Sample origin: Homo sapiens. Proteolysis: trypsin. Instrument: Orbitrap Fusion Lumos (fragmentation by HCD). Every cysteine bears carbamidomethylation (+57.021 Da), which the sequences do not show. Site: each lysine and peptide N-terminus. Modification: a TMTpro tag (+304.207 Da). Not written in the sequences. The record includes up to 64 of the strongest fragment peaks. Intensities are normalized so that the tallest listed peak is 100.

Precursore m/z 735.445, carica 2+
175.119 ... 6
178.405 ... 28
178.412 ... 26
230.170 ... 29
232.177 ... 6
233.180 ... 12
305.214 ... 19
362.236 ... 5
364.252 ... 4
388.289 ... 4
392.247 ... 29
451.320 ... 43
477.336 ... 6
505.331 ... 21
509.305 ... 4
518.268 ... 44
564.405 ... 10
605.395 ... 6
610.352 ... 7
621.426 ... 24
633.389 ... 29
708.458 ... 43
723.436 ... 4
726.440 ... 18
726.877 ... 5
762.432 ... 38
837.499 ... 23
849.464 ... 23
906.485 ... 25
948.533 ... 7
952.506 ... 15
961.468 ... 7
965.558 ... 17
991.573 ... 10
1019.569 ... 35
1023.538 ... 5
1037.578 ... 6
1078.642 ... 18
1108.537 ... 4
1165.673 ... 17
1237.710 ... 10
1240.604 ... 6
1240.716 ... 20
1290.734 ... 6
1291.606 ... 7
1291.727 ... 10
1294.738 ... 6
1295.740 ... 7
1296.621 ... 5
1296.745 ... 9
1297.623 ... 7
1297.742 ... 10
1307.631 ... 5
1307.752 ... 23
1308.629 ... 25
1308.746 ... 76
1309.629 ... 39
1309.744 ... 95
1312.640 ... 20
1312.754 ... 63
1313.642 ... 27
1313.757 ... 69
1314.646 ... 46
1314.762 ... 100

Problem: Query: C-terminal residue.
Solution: Residue: lysine (K).

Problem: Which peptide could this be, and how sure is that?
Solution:
1. SLQESGLK (confident)

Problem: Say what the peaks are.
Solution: y1+ = 451.320 | y2+ = 564.405 | y3+ = 621.426 | y4+ = 708.458 | y5+ = 837.499 | y6+ = 965.558 | y7+ = 1078.642 | b1+ = 392.247 | b2+ = 505.331 | b3+ = 633.389 | b4+ = 762.432 | b5+ = 849.464 | b6+ = 906.485 | b7+ = 1019.569 | y6-NH3+ = 948.533 | a1+ = 364.252 | a2+ = 477.336 | a3+ = 605.395 | a7+ = 991.573 | precursor-H2O++ = 726.440 | whole tag = 305.214